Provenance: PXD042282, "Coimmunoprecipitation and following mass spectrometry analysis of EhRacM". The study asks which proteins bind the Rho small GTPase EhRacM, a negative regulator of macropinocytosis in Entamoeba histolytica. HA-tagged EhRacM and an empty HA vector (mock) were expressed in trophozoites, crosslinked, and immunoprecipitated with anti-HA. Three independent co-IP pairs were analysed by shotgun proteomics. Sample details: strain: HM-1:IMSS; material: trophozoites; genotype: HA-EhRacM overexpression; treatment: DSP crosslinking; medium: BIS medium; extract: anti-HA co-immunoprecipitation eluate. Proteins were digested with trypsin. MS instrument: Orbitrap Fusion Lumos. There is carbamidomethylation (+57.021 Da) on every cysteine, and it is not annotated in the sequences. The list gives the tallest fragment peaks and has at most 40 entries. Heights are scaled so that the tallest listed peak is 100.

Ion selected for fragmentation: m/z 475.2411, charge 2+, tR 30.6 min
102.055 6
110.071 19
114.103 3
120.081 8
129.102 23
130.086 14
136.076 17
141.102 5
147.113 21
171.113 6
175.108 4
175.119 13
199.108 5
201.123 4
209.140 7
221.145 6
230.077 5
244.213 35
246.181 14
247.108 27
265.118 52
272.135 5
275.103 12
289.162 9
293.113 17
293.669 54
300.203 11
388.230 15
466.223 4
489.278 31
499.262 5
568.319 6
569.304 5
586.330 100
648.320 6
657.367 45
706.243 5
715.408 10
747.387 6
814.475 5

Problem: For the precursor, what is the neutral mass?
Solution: 948.468 Da, the result of (m/z minus 1.00728) times 2.

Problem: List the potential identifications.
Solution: EYAPTVNR (confidence 0.99)

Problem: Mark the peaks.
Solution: 102.055 -> a(1), 136.076 -> immonium Y, 171.113 -> internal PT-CO, 175.119 -> y(1), 199.108 -> internal PT, 201.123 -> internal TV, 265.118 -> a(2), 272.135 -> y(2)-NH3, 275.103 -> b(2)-H2O, 289.162 -> y(2), 293.113 -> b(2), 293.669 -> y(5)²⁺, 388.230 -> y(3), 489.278 -> y(4), 568.319 -> y(5)-H2O, 569.304 -> y(5)-NH3, 586.330 -> y(5), 657.367 -> y(6)

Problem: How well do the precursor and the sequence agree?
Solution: The theoretical m/z is 475.2405, which gives an error of +1.2 ppm.